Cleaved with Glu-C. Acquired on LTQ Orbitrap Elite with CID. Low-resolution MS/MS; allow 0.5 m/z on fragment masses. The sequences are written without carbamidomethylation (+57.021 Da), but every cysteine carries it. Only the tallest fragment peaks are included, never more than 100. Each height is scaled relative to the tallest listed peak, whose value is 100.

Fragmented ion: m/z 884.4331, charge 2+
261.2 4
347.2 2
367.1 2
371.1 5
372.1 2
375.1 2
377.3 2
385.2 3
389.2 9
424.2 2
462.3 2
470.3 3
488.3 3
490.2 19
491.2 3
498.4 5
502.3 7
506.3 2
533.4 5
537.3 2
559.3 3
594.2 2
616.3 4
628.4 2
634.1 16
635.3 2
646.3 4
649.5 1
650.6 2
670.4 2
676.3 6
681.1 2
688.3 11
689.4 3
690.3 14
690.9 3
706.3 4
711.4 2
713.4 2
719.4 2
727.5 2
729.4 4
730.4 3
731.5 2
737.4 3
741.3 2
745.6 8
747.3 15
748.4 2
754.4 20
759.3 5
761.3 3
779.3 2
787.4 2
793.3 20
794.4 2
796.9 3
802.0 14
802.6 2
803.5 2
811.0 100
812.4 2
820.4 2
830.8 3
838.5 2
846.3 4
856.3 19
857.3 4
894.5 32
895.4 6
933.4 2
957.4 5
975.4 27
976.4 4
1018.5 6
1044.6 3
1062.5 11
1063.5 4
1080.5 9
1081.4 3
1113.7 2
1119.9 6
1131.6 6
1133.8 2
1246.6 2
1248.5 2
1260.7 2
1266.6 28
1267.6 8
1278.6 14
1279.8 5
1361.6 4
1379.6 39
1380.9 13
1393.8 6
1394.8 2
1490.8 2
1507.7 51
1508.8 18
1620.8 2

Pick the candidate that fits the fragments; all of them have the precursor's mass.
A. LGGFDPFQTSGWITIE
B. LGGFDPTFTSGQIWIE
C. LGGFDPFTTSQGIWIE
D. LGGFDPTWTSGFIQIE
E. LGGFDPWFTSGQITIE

D
Matched b and y ions: 7 for A, 11 for B, 9 for C, 20 for D and 8 for E.

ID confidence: 99%
Identified fragments:
| m/z | ion |
|---|---|
| 261.2 | y2 |
| 347.2 | a4 |
| 375.1 | b4 |
| 389.2 | y3 |
| 490.2 | b5 |
| 491.2 | b5 M+1 |
| 502.3 | y4 |
| 559.3 | a6 |
| 670.4 | b7-H2O |
| 688.3 | b7 |
| 706.3 | y6 |
| 793.3 | y7 |
| 794.4 | y7 M+1 |
| 856.3 | b8-H2O |
| 857.3 | b8-H2O M+1 |
| 894.5 | y8 |
| 895.4 | y8 M+1 |
| 957.4 | b9-H2O |
| 975.4 | b9 |
| 976.4 | b9 M+1 |
| 1062.5 | b10 or y9-H2O |
| 1080.5 | y9 |
| 1081.4 | y9 M+1 |
| 1248.5 | b12-H2O |
| 1260.7 | y11-H2O |
| 1266.6 | b12 |
| 1267.6 | b12 M+1 |
| 1278.6 | y11 |
| 1279.8 | y11 M+1 |
| 1361.6 | b13-H2O |
| 1379.6 | b13 |
| 1393.8 | y12 |
| 1394.8 | y12 M+1 |
| 1507.7 | b14 |
| 1508.8 | b14 M+1 |
| 1620.8 | b15 |